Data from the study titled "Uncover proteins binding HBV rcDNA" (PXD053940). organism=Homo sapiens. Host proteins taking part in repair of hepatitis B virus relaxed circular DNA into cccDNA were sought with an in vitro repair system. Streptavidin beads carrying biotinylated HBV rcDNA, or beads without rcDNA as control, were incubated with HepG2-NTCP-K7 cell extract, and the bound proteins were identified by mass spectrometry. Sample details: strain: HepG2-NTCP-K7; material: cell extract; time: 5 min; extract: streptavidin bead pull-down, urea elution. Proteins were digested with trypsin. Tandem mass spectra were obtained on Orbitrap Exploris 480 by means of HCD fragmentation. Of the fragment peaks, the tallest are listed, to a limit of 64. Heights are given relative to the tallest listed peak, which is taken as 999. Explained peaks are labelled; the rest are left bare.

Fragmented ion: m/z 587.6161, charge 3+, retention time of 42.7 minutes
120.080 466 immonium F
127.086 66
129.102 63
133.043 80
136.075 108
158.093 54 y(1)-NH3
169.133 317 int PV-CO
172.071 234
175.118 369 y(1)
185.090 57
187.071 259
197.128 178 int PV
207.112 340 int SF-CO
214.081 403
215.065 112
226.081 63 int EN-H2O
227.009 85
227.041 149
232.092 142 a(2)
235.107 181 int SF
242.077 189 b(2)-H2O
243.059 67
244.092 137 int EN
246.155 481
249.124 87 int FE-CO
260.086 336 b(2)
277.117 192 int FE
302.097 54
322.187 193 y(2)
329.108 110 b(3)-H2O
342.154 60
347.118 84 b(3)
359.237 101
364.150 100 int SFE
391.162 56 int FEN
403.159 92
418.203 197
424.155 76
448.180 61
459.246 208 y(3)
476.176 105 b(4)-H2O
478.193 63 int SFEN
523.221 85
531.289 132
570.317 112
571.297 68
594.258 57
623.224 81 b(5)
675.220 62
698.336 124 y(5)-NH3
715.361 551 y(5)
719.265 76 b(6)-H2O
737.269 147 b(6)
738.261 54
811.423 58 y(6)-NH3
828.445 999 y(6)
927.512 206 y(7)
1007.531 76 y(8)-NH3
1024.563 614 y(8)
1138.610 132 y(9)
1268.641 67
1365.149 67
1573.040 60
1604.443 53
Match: (cam)-SDSFENPVLQQHFR
Confidence: moderate